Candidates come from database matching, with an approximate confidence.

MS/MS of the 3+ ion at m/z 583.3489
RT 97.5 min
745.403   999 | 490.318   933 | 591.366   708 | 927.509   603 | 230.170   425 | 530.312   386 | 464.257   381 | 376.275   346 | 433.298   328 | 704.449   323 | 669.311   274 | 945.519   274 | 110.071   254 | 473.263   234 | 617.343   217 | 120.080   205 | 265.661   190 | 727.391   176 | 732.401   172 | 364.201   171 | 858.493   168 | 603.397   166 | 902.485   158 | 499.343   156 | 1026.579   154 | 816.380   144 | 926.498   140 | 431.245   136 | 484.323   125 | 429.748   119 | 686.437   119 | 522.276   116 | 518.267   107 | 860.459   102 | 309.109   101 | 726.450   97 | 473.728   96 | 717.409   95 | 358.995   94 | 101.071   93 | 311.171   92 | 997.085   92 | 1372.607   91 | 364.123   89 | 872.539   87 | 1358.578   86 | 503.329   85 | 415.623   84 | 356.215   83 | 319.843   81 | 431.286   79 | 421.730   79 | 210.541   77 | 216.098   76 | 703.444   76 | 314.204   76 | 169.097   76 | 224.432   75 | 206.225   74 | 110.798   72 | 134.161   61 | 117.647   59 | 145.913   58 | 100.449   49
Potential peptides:
  (tmt)-NSVSQISVLTGGK(tmt) - 99%
Monoisotopic mass: 1747.0245 Da
Share of listed intensity explained: 56%
Bonds covered: 11 of 12
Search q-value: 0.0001
Source protein: Actin-related protein 2/3 complex subunit (ARPC1B, A0ABI7WC40)
Protein positions: 311-323
Organism: Felis catus
Fragment matches:
mz,ion
376.28,y1
433.30,y2
490.32,y3
591.37,y4
704.45,y5
431.25,b2
530.31,b3
617.34,b4
745.40,b5
858.49,b6
945.52,b7
686.44,y5-H2O
872.54,y7-H2O
727.39,b5-H2O
927.51,b7-H2O
1026.58,b8-H2O
717.41,a5
216.10,internal SQ
101.07,imm. Q
230.17,whole tag

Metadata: The specimen is from Felis catus. Conditions of this sample: material: kidney medulla. Proteolysis was carried out with trypsin. The mass spectrometer used for acquisition was Orbitrap Fusion Lumos.